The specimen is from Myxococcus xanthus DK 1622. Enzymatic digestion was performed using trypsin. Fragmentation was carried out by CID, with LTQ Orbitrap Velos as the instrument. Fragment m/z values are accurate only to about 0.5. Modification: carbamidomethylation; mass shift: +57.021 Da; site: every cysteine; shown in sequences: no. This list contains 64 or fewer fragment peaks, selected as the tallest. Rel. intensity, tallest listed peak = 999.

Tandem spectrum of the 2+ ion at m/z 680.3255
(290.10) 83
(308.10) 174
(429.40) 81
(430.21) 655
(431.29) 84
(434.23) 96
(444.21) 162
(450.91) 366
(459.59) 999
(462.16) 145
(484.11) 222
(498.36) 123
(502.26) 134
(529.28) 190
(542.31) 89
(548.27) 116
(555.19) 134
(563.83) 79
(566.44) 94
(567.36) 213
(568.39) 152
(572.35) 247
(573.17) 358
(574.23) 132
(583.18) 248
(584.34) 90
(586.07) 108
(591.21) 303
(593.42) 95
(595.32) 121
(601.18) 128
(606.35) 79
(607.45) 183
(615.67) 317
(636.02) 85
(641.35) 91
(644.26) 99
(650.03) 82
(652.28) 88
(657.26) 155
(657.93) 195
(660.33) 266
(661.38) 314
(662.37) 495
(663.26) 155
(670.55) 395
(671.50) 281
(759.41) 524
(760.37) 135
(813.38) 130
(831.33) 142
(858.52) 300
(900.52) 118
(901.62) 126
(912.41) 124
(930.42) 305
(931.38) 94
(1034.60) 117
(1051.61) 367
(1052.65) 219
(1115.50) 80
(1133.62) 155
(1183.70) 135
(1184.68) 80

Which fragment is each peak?
430.21 [y4]; 529.28 [y5]; 660.33 [y6]; 759.41 [y7]; 858.52 [y8]; 615.67 [y12^2+]; 502.26 [b5]; 601.18 [b6]; 831.33 [b8]; 930.42 [b9]; 484.11 [b5-H2O]; 583.18 [b6-H2O]; 813.38 [b8-H2O]; 912.41 [b9-H2O]; 431.29 [y4 M+1]; 584.34 [b6-H2O M+1]; 760.37 [y7 M+1]; 931.38 [b9 M+1]

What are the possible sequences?
#1 EEDGAVVMVPEGK: 0.99